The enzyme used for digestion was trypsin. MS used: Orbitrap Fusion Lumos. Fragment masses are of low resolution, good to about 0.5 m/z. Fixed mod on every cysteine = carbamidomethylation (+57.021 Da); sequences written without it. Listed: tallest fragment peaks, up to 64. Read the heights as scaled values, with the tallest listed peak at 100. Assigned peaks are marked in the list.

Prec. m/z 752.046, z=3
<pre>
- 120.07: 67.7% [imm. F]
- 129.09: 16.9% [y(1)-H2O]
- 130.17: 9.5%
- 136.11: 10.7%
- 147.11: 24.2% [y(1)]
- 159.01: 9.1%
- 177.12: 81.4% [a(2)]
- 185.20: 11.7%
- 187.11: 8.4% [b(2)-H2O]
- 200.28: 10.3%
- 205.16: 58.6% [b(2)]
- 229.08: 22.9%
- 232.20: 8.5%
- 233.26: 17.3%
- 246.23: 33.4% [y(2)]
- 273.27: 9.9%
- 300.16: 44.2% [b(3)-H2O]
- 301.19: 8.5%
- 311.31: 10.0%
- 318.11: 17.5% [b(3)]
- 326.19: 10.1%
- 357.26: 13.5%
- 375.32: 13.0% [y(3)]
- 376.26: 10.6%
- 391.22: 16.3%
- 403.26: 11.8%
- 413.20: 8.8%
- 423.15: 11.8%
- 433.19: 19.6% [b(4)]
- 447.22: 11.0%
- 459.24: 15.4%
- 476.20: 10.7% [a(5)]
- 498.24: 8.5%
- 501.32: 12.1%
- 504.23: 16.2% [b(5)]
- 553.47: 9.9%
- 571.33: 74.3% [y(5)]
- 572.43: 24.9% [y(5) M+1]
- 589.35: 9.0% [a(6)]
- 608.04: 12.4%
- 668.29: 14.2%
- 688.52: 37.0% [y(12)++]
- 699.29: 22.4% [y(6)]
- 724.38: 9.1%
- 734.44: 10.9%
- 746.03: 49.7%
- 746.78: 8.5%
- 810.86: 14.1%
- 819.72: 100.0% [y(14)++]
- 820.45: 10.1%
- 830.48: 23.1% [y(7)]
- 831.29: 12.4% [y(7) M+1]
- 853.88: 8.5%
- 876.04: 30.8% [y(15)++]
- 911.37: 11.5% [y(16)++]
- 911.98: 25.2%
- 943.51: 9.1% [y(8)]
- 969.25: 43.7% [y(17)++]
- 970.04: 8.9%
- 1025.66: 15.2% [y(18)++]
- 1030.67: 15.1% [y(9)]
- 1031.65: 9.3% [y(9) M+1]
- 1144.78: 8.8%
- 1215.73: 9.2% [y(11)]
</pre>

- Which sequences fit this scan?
  GFLDAIFDCANSLMKPVEVK
Estimated confidence: 0.99